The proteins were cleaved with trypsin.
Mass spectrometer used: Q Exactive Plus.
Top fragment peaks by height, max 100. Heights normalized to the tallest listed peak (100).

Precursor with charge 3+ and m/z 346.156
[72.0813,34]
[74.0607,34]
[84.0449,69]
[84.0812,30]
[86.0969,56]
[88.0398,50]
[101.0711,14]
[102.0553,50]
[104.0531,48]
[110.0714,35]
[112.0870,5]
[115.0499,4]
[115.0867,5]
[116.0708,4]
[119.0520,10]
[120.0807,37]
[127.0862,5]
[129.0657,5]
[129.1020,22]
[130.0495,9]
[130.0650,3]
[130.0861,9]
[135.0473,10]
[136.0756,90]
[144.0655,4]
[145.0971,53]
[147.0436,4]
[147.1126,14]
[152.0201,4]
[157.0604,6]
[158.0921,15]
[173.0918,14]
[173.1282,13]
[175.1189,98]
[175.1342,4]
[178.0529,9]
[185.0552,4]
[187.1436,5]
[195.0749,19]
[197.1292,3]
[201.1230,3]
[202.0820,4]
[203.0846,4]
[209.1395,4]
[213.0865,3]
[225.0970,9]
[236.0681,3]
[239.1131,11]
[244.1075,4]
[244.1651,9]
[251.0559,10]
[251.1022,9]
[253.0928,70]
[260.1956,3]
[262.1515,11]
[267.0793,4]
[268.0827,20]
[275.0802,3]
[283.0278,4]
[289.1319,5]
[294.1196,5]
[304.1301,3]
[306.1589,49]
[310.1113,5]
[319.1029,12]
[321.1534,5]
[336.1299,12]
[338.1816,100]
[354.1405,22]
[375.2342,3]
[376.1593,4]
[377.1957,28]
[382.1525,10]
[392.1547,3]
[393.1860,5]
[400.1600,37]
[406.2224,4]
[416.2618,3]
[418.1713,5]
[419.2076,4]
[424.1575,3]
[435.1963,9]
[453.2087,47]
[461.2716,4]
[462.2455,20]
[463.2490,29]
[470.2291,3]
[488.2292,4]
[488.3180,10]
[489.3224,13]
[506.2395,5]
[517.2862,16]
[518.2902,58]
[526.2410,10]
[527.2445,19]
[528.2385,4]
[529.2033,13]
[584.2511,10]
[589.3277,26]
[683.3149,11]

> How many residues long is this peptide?
The peptide is 8 residues long.

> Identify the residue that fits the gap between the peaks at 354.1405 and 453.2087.
Difference 99.0682, in line with valine (V) (residue mass 99.0684).

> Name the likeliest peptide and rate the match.
DTHVMDYR [95%]

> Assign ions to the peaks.
72.08 -> imm V, 74.06 -> imm T, 88.04 -> a1, 104.05 -> imm M, 110.07 -> imm H, 112.09 -> imm R-NH3, 136.08 -> imm Y, 158.09 -> y1-NH3, 175.12 -> y1, 321.15 -> y2-NH3, 336.13 -> b3-H2O, 338.18 -> y2, 354.14 -> b3, 435.20 -> b4-H2O, 453.21 -> b4, 584.25 -> b5, 683.31 -> y5